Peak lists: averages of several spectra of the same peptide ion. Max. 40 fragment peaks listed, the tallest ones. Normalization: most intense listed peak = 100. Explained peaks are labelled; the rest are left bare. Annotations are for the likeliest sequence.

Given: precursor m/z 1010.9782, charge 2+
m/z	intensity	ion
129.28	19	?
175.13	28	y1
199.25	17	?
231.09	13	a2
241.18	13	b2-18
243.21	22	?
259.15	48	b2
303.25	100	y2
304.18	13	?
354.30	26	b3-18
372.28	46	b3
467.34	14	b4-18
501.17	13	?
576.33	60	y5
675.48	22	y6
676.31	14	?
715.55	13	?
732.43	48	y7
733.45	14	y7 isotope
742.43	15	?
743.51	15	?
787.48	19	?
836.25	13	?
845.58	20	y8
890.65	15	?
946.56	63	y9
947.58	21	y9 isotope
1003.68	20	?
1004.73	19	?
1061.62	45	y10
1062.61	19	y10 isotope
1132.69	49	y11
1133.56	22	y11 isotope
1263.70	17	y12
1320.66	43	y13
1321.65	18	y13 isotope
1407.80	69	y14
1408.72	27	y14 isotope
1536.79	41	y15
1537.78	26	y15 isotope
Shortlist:
* EELLESGMADTLGVSADQR	99%
Backbone bonds with an ion: 15 of 18
Order taken from the database: S15-D17

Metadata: Sampled organism(s): Zea mays. Fragmented using HCD. MS2 resolution: low (0.5 m/z tolerance).